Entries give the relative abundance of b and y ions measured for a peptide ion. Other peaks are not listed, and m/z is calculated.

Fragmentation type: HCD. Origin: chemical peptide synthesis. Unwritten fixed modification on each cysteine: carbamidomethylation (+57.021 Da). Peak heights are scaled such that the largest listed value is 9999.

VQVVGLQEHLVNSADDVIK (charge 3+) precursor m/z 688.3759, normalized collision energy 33
147.113 2732 = y1
228.134 9999 = b2
260.197 1942 = y2
327.203 2610 = b3
359.265 605 = y3
474.292 726 = y4
589.319 404 = y5
605.825 358 = y11^2
660.356 366 = y6
670.346 494 = y12^2
734.376 380 = y13^2
747.388 604 = y7
790.918 474 = y14^2
819.428 1651 = y15^2
861.431 1571 = y8
868.963 1610 = y16^2
918.497 2123 = y17^2
960.500 1872 = y9
1073.584 1218 = y10
1210.643 625 = y11

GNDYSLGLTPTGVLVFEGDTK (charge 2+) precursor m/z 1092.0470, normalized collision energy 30
172.072 451 = b2
248.160 703 = y2
287.099 1766 = b3
420.209 578 = y4
450.162 1097 = b4
537.194 652 = b5
549.251 1164 = y5
650.278 724 = b6
682.359 356 = y13^2
696.320 2746 = y6
707.299 911 = b7
795.388 1466 = y7
820.384 511 = b8
908.472 1507 = y8
921.431 484 = b9
1064.562 1003 = y10
1165.610 452 = y11
1262.663 9999 = y12
1363.710 4204 = y13
1476.794 867 = y14
1533.816 3767 = y15
1646.900 601 = y16
1733.932 540 = y17

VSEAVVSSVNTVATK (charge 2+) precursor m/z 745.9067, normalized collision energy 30
147.113 2157 = y1
187.108 2644 = b2
248.160 763 = y2
316.150 1918 = b3
319.198 1539 = y3
387.187 8559 = b4
418.266 826 = y4
486.256 4646 = b5
585.324 1355 = b6
633.357 1554 = y6
732.425 790 = y7
819.457 2556 = y8
906.489 9584 = y9
1005.557 9999 = y10
1104.626 2759 = y11
1175.663 1496 = y12

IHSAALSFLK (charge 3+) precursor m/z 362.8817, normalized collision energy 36
147.113 7299 = y1
251.150 9999 = b2
260.197 6415 = y2
338.182 3532 = b3
407.265 1555 = y3
409.219 1805 = b4
480.257 3303 = b5
494.297 3108 = y4
607.381 276 = y5

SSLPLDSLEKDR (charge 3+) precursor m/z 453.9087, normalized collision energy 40
175.071 2434 = b2
175.119 8573 = y1
290.146 1222 = y2
330.687 328 = y5^2
385.208 325 = b4
418.241 3415 = y3
431.717 1728 = y7^2
488.259 3025 = y8^2
498.292 247 = b5
536.785 3684 = y9^2
547.283 3820 = y4
593.327 287 = y10^2
660.367 1614 = y5
747.400 6244 = y6
862.427 9999 = y7
975.511 4992 = y8
1072.563 677 = y9

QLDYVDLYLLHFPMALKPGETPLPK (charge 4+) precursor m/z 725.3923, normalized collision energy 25
147.113 87 = y1
242.150 7460 = b2
244.166 1183 = y2
357.177 1733 = b3
419.737 1572 = y8^2
454.302 141 = y4
483.785 307 = y9^2
520.240 417 = b4
540.327 89 = y10^2
554.973 354 = y15^3
575.845 74 = y11^2
592.667 231 = y16^3
619.309 267 = b5
630.362 260 = y17^3
641.365 54 = y12^2
684.717 398 = y18^3
687.359 163 = b11^2
689.892 1089 = y13^2
720.052 147 = b18^3
722.411 768 = y19^3
734.336 170 = b6
741.414 98 = y7
760.754 1452 = y20^3
760.893 78 = b12^2
763.426 689 = y14^2
793.776 1583 = y21^3
831.955 944 = y15^2
838.467 2459 = y8
847.420 124 = b7
848.131 1606 = y22^3
874.939 66 = b14^2
885.801 117 = b23^3
886.473 9999 = y23^3
888.497 511 = y16^2
910.458 234 = b15^2
945.039 448 = y17^2
966.562 81 = y9
967.000 97 = b16^2
1010.483 127 = b8
1026.571 325 = y18^2
1083.113 122 = y19^2
1123.567 81 = b9
1140.627 364 = y20^2
1190.161 106 = y21^2
1378.776 63 = y13

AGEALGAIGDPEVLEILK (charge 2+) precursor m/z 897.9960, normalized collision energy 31
147.113 3630 = y1
258.108 4094 = b3
260.197 1986 = y2
329.146 5439 = b4
442.230 1477 = b5
499.251 1705 = b6
502.324 1505 = y4
570.288 4909 = b7
683.372 1588 = b8
855.421 2756 = b10
940.571 6801 = y8
1055.598 1709 = y9
1112.620 9999 = y10
1225.704 4648 = y11
1296.741 3586 = y12
1353.762 7836 = y13
1466.846 1476 = y14

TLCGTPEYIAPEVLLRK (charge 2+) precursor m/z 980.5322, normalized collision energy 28
147.113 190 = y1
215.139 516 = b2
529.382 428 = y4
533.239 352 = b5
714.417 2076 = y12^2
793.451 392 = y14^2
854.546 2844 = y7
873.466 2447 = y15^2
925.583 3425 = y8
1035.482 344 = b9
1038.667 1549 = y9
1106.519 351 = b10
1201.730 1561 = y10
1330.773 370 = y11
1427.826 9999 = y12
1528.873 560 = y13
1585.895 1322 = y14

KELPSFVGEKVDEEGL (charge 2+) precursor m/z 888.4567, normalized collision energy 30
132.102 674 = y1
189.123 920 = y2
258.145 1863 = b2
318.166 638 = y3
371.229 9999 = b3
447.209 315 = y4
468.282 365 = b4
555.314 646 = b5
558.308 148 = b10^2
562.235 268 = y5
607.843 442 = b11^2
661.304 293 = y6
665.356 1276 = b12^2
702.382 1566 = b6
703.346 1307 = y13^2
729.877 723 = b13^2
759.888 1357 = y14^2
789.399 1587 = y7
794.399 1940 = b14^2
801.451 3142 = b7
822.909 1132 = b15^2
858.472 659 = b8
918.441 503 = y8
975.463 3635 = y9
987.515 1388 = b9
1074.531 1316 = y10
1115.609 709 = b10
1214.678 757 = b11
1221.600 635 = y11
1308.632 525 = y12
1329.705 576 = b12
1405.685 3535 = y13
1518.769 232 = y14

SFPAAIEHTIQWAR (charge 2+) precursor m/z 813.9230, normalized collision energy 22
175.119 89 = y1
235.108 117 = b2
246.156 122 = y2
432.235 276 = y3
474.235 559 = b5
560.294 249 = y4
587.319 465 = b6
612.828 297 = y10^2
673.378 154 = y5
696.873 9999 = y12^2
716.361 316 = b7
770.407 260 = y13^2
774.426 587 = y6
853.420 297 = b8
911.485 1061 = y7
954.468 107 = b9
1040.527 1305 = y8
1153.611 751 = y9
1195.611 339 = b11
1224.648 323 = y10
1392.738 326 = y12
1452.727 251 = b13

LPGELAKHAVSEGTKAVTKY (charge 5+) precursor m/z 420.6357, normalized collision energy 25
182.081 9433 = y1
211.144 843 = b2
255.650 125 = y4^2
268.166 260 = b3
282.833 336 = b8^3
291.168 407 = y5^2
306.512 260 = b9^3
310.176 2844 = y2
339.534 441 = b10^3
355.216 1457 = y6^2
361.861 680 = y10^3
397.208 4072 = b4
405.740 549 = y7^2
411.224 3835 = y3
411.559 435 = b12^3
423.745 1409 = b8^2
434.250 5551 = y8^2
459.264 4487 = b9^2
464.249 9999 = y13^3
498.772 1553 = y9^2
506.947 876 = y14^3
508.798 437 = b10^2
510.292 2705 = y4
530.626 1629 = y15^3
542.288 9696 = y10^2
568.321 2248 = y16^3
581.329 4238 = y5
591.822 2369 = y11^2
611.335 1758 = y17^3
627.340 3405 = y12^2
630.342 9276 = y18^3
645.346 436 = b13^2
695.870 2184 = y13^2
709.424 832 = y6
795.436 234 = y15^2
810.472 183 = y7
867.493 702 = y8
1083.568 343 = y10

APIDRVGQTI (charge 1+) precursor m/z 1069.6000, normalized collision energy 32
169.097 413 = b2
397.208 596 = b4
553.309 2610 = b5
652.378 479 = b6
673.399 9999 = y6
709.399 674 = b7
788.426 429 = y7
837.458 851 = b8
901.510 372 = y8
938.505 1382 = b9

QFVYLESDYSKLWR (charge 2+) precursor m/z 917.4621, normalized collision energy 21
175.119 1564 = y1
276.134 4606 = b2
375.203 5966 = b3
474.282 891 = y3
538.266 1522 = b4
651.350 1543 = b5
730.364 3369 = y11^2
779.899 4592 = y12^2
780.393 5371 = b6
852.473 4716 = y6
853.433 4121 = y13^2
967.500 2990 = y7
982.452 1416 = b8
1054.532 9638 = y8
1183.574 9999 = y9
1296.658 6533 = y10
1459.722 6835 = y11
1558.790 1330 = y12

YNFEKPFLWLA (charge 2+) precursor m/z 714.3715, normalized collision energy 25
203.139 5468 = y2
278.114 4668 = b2
389.218 1102 = y3
425.182 1095 = b3
520.266 330 = b8^2
554.225 1271 = b4
613.306 4226 = b9^2
669.848 3711 = b10^2
682.320 693 = b5
746.424 731 = y6
874.519 889 = y7
926.441 898 = b7
1003.561 1315 = y8
1039.525 7831 = b8
1150.630 3327 = y9
1225.604 9999 = b9
1264.672 324 = y10